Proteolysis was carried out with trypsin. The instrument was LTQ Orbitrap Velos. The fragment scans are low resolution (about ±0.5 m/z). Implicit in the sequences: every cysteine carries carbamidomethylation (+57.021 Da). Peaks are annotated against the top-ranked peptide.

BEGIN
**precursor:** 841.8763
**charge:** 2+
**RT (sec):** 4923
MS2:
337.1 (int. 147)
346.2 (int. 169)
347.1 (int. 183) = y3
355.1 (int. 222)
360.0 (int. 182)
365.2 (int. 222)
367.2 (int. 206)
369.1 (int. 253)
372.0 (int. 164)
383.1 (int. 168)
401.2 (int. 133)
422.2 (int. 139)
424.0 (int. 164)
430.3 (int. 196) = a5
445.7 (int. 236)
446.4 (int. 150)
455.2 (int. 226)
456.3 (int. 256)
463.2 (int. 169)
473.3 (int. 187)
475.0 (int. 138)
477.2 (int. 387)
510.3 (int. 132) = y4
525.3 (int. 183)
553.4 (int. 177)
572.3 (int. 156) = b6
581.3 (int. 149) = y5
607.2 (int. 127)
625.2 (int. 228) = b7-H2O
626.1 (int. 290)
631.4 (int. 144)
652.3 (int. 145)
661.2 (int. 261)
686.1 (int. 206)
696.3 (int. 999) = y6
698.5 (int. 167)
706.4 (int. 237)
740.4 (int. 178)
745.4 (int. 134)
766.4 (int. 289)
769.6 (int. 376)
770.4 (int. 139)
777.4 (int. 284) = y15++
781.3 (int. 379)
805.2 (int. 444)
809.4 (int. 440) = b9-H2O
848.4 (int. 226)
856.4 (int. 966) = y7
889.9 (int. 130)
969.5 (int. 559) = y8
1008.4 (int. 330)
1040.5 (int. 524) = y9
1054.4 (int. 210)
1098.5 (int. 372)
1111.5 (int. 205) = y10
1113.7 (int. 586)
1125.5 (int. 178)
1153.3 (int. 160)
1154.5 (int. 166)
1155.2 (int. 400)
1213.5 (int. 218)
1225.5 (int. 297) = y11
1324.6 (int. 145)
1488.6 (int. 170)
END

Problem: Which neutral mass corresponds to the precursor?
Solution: Applying (m/z − 1.00728) × 2 yields 1681.738 Da.

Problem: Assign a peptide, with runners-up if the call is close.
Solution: ESGPSNAAICDAYATR - very high

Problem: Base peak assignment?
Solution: m/z 696.3 corresponds to y6, i.e. the last 6 residues (DAYATR), charge 1+.

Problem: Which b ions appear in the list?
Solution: b6.

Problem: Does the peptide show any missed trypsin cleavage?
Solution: No.

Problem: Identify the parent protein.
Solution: Cysteine peptidase, Clan CA, family C51, putative (LDBPK_333000, E9BPN8), residues 72 to 87 (other genes whose proteins hold it: 3).